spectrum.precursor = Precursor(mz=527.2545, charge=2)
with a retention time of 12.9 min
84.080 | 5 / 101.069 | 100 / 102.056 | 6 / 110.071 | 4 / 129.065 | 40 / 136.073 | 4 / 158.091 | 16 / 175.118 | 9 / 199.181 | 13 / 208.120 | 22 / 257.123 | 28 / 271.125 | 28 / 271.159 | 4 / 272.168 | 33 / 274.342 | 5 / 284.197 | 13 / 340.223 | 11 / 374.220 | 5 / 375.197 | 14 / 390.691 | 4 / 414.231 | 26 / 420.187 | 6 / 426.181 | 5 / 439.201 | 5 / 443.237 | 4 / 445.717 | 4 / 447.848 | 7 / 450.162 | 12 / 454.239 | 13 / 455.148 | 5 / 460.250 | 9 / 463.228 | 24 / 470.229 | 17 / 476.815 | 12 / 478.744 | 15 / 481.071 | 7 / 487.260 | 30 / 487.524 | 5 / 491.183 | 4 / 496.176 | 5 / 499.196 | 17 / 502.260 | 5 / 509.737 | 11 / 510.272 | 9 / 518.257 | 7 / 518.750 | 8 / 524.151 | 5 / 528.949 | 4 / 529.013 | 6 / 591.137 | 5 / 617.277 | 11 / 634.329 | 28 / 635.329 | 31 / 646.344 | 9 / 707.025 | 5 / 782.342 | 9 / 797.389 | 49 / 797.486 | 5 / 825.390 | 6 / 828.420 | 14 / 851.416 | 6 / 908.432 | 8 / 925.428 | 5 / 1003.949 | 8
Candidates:
1) GAQYFNTPR, 0.99
PTMs: none; Chemical formula: C47H68N14O14; Intensity explained: 47%; Bond coverage: 6 of 8
Explained peaks: 101.07 is a_2, 129.07 is b_2, 136.07 is imm Y, 158.09 is y_1-NH3, 175.12 is y_1, 257.12 is b_3, 272.17 is y_2, 420.19 is b_4, 463.23 is y_7(2+), 470.23 is y_4-NH3, 487.26 is y_4, 518.26 is p-H2O(2+), 634.33 is y_5, 782.34 is b_7, 797.39 is y_6

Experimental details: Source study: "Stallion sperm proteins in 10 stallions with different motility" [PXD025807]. Taxonomy: Equus caballus. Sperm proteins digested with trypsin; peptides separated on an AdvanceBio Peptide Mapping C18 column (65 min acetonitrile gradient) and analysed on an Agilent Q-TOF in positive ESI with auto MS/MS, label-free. Sample details: material: spermatozoa; method: reversed-phase UHPLC, positive ESI, Q-TOF, auto MS/MS, label-free. Proteolysis was carried out with trypsin. Fragment ions were generated by CID.